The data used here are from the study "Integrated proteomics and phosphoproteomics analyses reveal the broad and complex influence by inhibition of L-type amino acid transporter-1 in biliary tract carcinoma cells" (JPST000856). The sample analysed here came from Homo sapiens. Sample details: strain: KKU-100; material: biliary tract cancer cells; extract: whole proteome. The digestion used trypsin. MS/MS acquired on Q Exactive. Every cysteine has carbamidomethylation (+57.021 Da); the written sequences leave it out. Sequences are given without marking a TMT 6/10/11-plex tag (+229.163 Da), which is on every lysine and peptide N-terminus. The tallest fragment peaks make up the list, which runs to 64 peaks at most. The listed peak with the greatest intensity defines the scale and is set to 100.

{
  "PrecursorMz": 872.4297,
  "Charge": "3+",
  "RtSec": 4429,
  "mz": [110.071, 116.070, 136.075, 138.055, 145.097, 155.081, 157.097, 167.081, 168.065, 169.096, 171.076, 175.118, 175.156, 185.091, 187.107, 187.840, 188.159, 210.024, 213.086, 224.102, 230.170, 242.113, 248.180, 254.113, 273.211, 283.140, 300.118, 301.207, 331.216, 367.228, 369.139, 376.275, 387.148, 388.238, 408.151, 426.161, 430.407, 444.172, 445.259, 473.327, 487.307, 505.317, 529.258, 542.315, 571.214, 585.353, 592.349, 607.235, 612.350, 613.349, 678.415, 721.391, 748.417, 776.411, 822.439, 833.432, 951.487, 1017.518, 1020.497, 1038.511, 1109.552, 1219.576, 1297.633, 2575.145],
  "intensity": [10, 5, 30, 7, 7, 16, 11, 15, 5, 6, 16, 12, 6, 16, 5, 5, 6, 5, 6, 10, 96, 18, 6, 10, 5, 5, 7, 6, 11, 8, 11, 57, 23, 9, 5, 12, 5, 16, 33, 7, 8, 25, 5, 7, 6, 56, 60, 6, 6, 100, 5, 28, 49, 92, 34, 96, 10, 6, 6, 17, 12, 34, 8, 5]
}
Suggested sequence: TGGPAYGPSSDVSTASETESEK
Posterior probability: 0.99
Molecular formula: C104[13C]8H177N25[15N]2O44 | Monoisotopic mass: 2614.2652 Da | Share of listed intensity explained: 82% | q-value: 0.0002 | Organism: Homo sapiens | Measured neutral mass: 2614.267 Da | Stretches of unproven order: P8-S9, S10-D11, S13-T14
Assigned peaks:
376.275	y1
505.317	y2
592.349	y3
721.391	y4
822.439	y5
951.487	y6
1038.511	y7
1109.552	y8
1297.633	y10
331.216	b1
388.238	b2
445.259	b3
542.315	b4
613.349	b5
776.411	b6
833.432	b7
1017.518	b9
1219.576	b11
487.307	y2-H2O
1020.497	y7-H2O
585.353	a5
748.417	a6
155.081	internal-GP
157.097	internal-PS-CO
167.081	internal-PS-H2O
169.096	internal-PA
185.091	internal-PS
187.107	internal-VS
224.102	internal-GPS-H2O
242.113	internal-GPS
283.140	internal-GGPA
387.148	internal-PSSD
136.075	Y immonium
230.170	whole tag